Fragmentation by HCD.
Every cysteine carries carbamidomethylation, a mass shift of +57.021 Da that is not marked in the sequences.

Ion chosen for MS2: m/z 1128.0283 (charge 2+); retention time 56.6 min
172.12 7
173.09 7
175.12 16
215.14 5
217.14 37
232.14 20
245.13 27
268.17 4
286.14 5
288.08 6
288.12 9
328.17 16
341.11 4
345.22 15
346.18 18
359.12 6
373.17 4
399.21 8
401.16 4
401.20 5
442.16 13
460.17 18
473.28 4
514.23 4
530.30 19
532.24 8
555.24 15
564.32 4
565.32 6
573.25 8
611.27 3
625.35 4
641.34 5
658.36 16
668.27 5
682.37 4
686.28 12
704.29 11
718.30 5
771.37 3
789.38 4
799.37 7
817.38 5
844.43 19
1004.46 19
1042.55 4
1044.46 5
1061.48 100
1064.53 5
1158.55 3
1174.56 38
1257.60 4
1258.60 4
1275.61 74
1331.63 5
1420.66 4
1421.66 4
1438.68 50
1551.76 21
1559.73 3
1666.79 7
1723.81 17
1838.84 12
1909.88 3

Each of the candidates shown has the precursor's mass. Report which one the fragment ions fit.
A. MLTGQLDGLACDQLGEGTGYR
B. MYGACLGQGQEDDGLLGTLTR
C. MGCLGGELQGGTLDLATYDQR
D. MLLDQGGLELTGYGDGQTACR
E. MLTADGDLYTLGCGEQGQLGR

Answer: E (MLTADGDLYTLGCGEQGQLGR).

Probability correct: 0.99
Fragment ions: 173.09 is int TA, 175.12 is y1, 215.14 is int LT, 217.14 is a2, 232.14 is y2, 245.13 is b2, 286.14 is int GDL, 288.08 is int DGD, 288.12 is int TAD, 328.17 is b3-H2O, 345.22 is y3, 346.18 is b3, 359.12 is int ADGD, 399.21 is b4-H2O, 401.16 is int DGDL, 401.20 is int LTAD, 473.28 is y4, 514.23 is b5-H2O, 530.30 is y5, 532.24 is b5, 641.34 is y6-NH3, 658.36 is y6, 686.28 is b7-H2O, 704.29 is b7, 789.38 is a8, 799.37 is b8-H2O, 817.38 is b8, 844.43 is y8, 1004.46 is y9, 1044.46 is y10-NH3, 1061.48 is y10, 1174.56 is y11, 1257.60 is y12-H2O, 1258.60 is y12-H2O+i, 1275.61 is y12, 1420.66 is y13-H2O, 1421.66 is y13-NH3, 1438.68 is y13, 1551.76 is y14, 1666.79 is y15, 1723.81 is y16, 1838.84 is y17, 1909.88 is y18